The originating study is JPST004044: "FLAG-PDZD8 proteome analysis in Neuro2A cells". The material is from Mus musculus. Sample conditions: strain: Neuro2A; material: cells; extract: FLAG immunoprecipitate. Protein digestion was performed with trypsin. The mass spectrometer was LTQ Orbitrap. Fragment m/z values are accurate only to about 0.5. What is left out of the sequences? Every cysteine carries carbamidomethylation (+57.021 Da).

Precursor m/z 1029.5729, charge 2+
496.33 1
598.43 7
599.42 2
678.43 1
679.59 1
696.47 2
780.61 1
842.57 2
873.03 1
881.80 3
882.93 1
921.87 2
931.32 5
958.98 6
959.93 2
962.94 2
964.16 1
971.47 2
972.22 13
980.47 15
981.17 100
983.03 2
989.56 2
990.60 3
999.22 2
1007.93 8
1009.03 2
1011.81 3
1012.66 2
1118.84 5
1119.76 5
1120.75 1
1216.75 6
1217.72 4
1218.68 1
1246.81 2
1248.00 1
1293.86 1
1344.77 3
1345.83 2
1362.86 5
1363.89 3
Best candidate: TPTTLSIKPLGAIS(ph)PVLNR
Estimated confidence: probable, 85%
Modified residues: phosphorylation on S14 | Calculated monoisotopic mass: 2057.1286 Da | Precursor mass error: +1.3 ppm | Backbone bonds with an ion: 4 of 18 | Order not fixed by the main ion series: T1-I7, P9-I13, P15-R19
Labelled peaks: b5-H2O 496.33 | y5 598.43 | y5 isotope 599.42 | b7-H2O 696.47 | b8 842.57 | y17-H3PO4++ 881.80 | p-H3PO4++ 980.47 | y11-H3PO4 1118.84 | y11 1216.75 | y11 isotope 1217.72 | y12-H3PO4 1246.81 | y12-H3PO4 isotope 1248.00 | b13 1293.86 | y12 1344.77 | y12 isotope 1345.83 | b14-H3PO4 1362.86 | b14-H3PO4 isotope 1363.89